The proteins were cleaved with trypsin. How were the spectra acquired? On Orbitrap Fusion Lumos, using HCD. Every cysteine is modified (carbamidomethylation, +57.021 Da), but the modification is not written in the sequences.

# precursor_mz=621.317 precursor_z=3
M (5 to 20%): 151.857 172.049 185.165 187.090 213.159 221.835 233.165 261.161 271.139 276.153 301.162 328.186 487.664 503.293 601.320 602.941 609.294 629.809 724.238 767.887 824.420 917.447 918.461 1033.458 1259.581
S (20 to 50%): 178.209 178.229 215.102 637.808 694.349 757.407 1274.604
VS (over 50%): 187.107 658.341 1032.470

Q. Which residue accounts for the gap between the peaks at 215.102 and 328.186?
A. The distance between the peaks is 113.084, which fits the residue mass of leucine or isoleucine (L/I), 113.084.

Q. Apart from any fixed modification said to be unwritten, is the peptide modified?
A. Yes, the peptide carries a diglycine remnant of ubiquitin on K6.

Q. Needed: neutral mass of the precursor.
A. Mass (neutral) 1860.929 Da, computed as (m/z − 1.00728) × 3.

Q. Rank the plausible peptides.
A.
1) DVLFLK[+114.0429]DCVGPEVEK (0.99)

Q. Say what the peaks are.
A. 276.153 -> y2; 601.320 -> y5; 301.162 -> y5++; 658.341 -> y6; 757.407 -> y7; 917.447 -> y8; 1032.470 -> y9; 1274.604 -> y10; 637.808 -> y10++; 694.349 -> y11++; 767.887 -> y12++; 824.420 -> y13++; 215.102 -> b2; 328.186 -> b3; 187.107 -> a2; 185.165 -> internal VL-CO; 213.159 -> internal VL; 233.165 -> internal LF-CO; 261.161 -> internal LF

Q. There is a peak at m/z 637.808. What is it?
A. m/z 637.808 represents y10++, namely the last 10 residues (KDCVGPEVEK), charge 2+.

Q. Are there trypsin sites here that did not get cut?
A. No site was missed.

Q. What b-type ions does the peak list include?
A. b2 and b3.